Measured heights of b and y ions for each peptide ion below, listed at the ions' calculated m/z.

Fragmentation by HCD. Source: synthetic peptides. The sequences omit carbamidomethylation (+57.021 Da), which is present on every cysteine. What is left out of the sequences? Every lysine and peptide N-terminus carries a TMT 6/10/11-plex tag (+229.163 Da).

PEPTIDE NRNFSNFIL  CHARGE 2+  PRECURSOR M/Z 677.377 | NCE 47
(132.102, 0.08) "y1"
(245.186, 0.08) "y2"
(344.213, 0.29) "b1"
(381.216, 0.13) "b4^2"
(424.732, 0.45) "b5^2"
(481.754, 1.00) "b6^2"
(500.314, 0.18) "b2"
(555.288, 0.06) "b7^2"
(614.357, 0.09) "b3"
(761.426, 0.06) "b4"
(848.458, 0.12) "b5"
(962.501, 0.42) "b6"

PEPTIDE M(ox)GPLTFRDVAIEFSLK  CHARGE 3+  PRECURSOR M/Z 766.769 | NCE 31
(376.276, 0.83) "y1"
(377.206, 0.28) "b1"
(434.227, 0.11) "b2"
(489.360, 0.44) "y2"
(524.794, 0.17) "b7^2"
(576.392, 0.67) "y3"
(582.308, 0.56) "b8^2"
(631.842, 0.06) "b9^2"
(644.364, 0.17) "b4"
(667.360, 0.17) "b10^2"
(723.460, 0.94) "y4"
(723.902, 0.28) "b11^2"
(777.448, 0.28) "y11^2"
(788.424, 0.67) "b12^2"
(827.972, 0.11) "y12^2"
(852.503, 0.78) "y5"
(861.958, 0.28) "b13^2"
(905.474, 0.22) "b14^2"
(933.040, 0.39) "y14^2"
(961.551, 1.00) "y15^2"
(965.587, 0.28) "y6"
(1036.624, 0.28) "y7"
(1135.692, 0.33) "y8"
(1250.719, 0.17) "y9"

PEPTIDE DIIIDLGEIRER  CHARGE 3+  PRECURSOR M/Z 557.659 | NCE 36
(175.119, 0.13) "y1"
(287.177, 0.21) "y4^2"
(304.162, 0.03) "y2"
(345.197, 0.10) "b1"
(351.698, 0.01) "y5^2"
(380.209, 0.04) "y6^2"
(436.751, 1.00) "y7^2"
(458.281, 0.17) "b2"
(460.263, 0.01) "y3"
(494.265, 0.02) "y8^2"
(550.807, 0.02) "y9^2"
(571.365, 0.29) "b3"
(573.347, 0.03) "y4"
(607.349, 0.04) "y10^2"
(663.891, 0.08) "y11^2"
(684.449, 0.07) "b4"
(748.930, 0.05) "b11^2"
(759.411, 0.08) "y6"
(799.476, 0.53) "b5"
(872.495, 0.03) "y7"
(912.560, 0.02) "b6"
(969.582, 0.02) "b7"
(987.522, 0.03) "y8"
(1098.624, 0.04) "b8"
(1100.606, 0.02) "y9"

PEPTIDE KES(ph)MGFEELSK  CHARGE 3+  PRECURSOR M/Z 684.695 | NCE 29
(294.218, 0.17) "b1^2"
(358.739, 0.57) "b2^2"
(376.276, 0.83) "y1"
(442.238, 0.25) "b3^2"
(463.308, 1.00) "y2"
(507.758, 0.08) "b4^2"
(536.269, 0.37) "b5^2"
(576.392, 0.69) "y3"
(609.803, 0.28) "b6^2"
(674.325, 0.68) "b7^2"
(705.434, 0.66) "y4"
(738.846, 0.37) "b8^2"
(795.388, 0.13) "b9^2"
(834.477, 0.38) "y5"
(981.545, 0.18) "y6"
(1038.567, 0.26) "y7"
(1169.607, 0.20) "y8"

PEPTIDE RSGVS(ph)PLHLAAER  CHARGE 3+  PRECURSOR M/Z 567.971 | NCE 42
(175.119, 0.92) "y1"
(193.639, 0.05) "b1^2"
(237.155, 0.06) "b2^2"
(265.666, 0.30) "b3^2"
(280.164, 0.02) "y5^2"
(348.693, 0.40) "y6^2"
(375.199, 0.11) "y3"
(386.271, 0.06) "b1"
(446.236, 0.87) "y4"
(453.761, 0.03) "y8^2"
(473.303, 0.18) "b2"
(503.768, 0.02) "b7^2"
(530.325, 0.09) "b3"
(559.320, 1.00) "y5"
(572.297, 0.04) "b8^2"
(629.393, 0.07) "b4"
(664.358, 0.05) "b10^2"
(696.379, 0.47) "y6"
(809.463, 0.11) "y7"
(906.516, 0.25) "y8"

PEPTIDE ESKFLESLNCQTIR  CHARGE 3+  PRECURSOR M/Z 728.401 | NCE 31
(175.119, 0.57) "y1"
(359.213, 0.29) "b1"
(402.255, 0.29) "b3^2"
(475.789, 0.43) "b4^2"
(532.331, 0.71) "b5^2"
(596.853, 1.00) "b6^2"
(640.369, 0.57) "b7^2"
(677.340, 0.14) "y5"
(696.911, 0.43) "b8^2"
(753.932, 0.57) "b9^2"
(791.383, 0.29) "y6"
(833.947, 0.14) "b10^2"
(897.977, 0.29) "b11^2"
(904.467, 0.14) "y7"
(912.996, 0.43) "y13^2"
(948.500, 0.29) "b12^2"
(991.499, 0.57) "y8"
(1005.043, 0.29) "b13^2"
(1120.542, 0.43) "y9"
(1233.626, 0.14) "y10"
(1380.694, 0.14) "y11"

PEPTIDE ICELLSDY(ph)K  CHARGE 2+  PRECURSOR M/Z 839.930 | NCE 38
(343.254, 0.88) "b1"
(376.276, 0.42) "y1"
(503.285, 0.41) "b2"
(619.305, 1.00) "y2"
(632.328, 0.98) "b3"
(734.332, 0.23) "y3"
(745.412, 0.80) "b4"
(821.364, 0.68) "y4"
(858.496, 0.52) "b5"
(934.448, 0.26) "y5"
(945.528, 0.14) "b6"
(1047.532, 0.19) "y6"
(1060.555, 0.54) "b7"
(1176.575, 0.05) "y7"
(1303.584, 0.04) "b8"
(1336.606, 0.12) "y8"

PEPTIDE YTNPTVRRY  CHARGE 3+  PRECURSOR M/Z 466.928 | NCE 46
(182.081, 0.02) "y1"
(338.182, 0.16) "y2"
(393.234, 1.00) "b1"
(396.230, 0.07) "y6^2"
(494.283, 0.64) "y3"
(503.775, 0.08) "y8^2"
(593.352, 0.10) "y4"
(608.324, 0.63) "b3"
(791.452, 0.07) "y6"